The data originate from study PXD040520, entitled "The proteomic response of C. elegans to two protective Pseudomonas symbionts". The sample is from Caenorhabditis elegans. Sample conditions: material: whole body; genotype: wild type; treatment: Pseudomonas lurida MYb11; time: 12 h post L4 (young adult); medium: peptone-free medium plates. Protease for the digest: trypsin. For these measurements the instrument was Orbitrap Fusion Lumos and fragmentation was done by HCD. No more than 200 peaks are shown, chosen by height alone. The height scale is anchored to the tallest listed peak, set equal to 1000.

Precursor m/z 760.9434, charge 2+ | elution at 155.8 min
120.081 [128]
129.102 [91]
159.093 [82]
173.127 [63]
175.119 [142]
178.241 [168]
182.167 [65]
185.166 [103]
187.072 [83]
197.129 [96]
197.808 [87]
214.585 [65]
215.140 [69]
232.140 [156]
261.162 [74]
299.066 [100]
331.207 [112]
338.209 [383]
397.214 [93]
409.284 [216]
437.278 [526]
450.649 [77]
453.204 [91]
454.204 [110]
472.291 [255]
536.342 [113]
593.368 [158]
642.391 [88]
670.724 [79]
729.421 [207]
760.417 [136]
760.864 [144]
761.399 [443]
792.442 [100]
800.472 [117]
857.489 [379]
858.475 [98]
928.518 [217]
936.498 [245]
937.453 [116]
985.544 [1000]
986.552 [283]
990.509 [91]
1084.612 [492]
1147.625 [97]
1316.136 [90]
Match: [Gln->pyro-Glu]-QLLVVGAGASGLPSIR
Posterior probability: 99%
Could also be: none close
Modified residues: cyclisation to pyroglutamate on the N-terminus
Chemical formula: C68H117N19O20
Theoretical neutral mass: 1519.8722 Da
Precursor mass error: +0.0 ppm
Bonds covered: 11 of 15
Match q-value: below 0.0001
Neutral mass: 1519.872 Da
Peak identities: 985.544 = y11, 437.278 = b4, 1084.612 = y12, 338.209 = b3, 857.489 = y9, 986.552 = y11 M+1, 472.291 = y4, 936.498 = b11, 928.518 = y10, 409.284 = a4, 729.421 = y7, 593.368 = b6, 175.119 = y1, 800.472 = y8, 536.342 = b5, 197.129 = a2, 642.391 = y6